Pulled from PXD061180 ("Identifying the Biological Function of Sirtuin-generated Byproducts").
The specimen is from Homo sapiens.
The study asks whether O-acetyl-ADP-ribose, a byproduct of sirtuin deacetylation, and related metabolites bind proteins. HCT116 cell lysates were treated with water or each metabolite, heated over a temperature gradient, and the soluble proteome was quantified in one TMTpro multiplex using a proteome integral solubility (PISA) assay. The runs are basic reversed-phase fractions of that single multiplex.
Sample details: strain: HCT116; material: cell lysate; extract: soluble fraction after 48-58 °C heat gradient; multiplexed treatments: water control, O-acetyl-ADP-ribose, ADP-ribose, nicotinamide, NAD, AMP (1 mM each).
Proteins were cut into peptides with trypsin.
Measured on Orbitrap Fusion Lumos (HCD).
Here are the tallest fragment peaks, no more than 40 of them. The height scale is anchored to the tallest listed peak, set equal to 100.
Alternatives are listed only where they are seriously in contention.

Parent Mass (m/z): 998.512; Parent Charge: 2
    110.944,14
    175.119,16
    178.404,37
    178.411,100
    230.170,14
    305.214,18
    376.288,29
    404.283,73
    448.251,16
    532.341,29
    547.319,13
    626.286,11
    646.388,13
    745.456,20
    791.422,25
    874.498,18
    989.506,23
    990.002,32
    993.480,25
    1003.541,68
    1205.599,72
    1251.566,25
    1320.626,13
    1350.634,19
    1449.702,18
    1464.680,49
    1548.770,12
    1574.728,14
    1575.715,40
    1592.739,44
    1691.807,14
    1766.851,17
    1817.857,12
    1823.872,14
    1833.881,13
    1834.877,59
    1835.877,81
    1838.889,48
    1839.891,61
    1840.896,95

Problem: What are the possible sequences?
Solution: [+304.2071]-VQGSDSDEEVVVATTR
How sure: very strong
Lower-ranked matches: nothing close

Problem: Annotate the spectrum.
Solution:
y1: 175.119
y4: 448.251
y5: 547.319
y6: 646.388
y7: 745.456
y8: 874.498
y9: 1003.541
y11: 1205.599
y12: 1320.626
y14: 1464.680
y15: 1592.739
b1: 404.283
b2: 532.341
b5: 791.422
b7: 993.480
b9: 1251.566
b10: 1350.634
b11: 1449.702
b12: 1548.770
y15-H2O: 1574.728
y15-NH3: 1575.715
a1: 376.288
p-H2O²⁺: 989.506
p-NH3²⁺: 990.002
whole tag: 305.214

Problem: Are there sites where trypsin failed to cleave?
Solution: Missed sites: 0.

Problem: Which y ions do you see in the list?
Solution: y1, y4, y5, y6, y7, y8, y9, y11, y12, y14 and y15.

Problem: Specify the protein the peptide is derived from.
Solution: Valine--tRNA ligase (VARS1, P26640), residues 522 to 537.

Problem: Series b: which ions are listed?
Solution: b1, b2, b5, b7, b9, b10, b11 and b12.